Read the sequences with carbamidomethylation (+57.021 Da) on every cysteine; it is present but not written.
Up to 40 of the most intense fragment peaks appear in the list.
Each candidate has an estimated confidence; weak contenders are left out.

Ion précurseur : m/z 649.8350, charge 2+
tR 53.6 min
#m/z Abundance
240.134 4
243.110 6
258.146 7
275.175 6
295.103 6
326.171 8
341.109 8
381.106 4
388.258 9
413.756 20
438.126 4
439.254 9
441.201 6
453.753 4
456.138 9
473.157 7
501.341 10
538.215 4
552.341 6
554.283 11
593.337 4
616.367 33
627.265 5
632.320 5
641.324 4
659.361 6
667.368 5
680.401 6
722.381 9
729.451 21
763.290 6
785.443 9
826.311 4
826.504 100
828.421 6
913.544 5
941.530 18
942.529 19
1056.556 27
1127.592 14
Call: GNADDPIDLIQK (near certain)
Mods: none
Formula: C55H91N15O21
Mass error: +3.1 ppm
Cleavages seen: 9 of 11
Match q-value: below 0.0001
Measured neutral mass: 1297.655 Da
Ion assignments: 243.11 is b3, 258.15 is y2-NH3, 275.18 is y2, 326.17 is int DPI, 341.11 is b4-NH3, 388.26 is y3, 413.76 is y7^2, 439.25 is int PIDL, 441.20 is int DDPI, 456.14 is b5-NH3, 501.34 is y4, 552.34 is int PIDLI, 616.37 is y5, 641.32 is prec-NH3^2, 680.40 is int PIDLIQ, 729.45 is y6, 826.50 is y7, 941.53 is y8, 942.53 is y8 isotope, 1056.56 is y9, 1127.59 is y10

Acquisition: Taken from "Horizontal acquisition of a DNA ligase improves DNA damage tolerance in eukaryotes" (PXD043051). The sample is from Adineta vaga. Recorded for this sample: material: whole animal soluble protein extract. The protease here was trypsin. The instrument used was timsTOF Pro.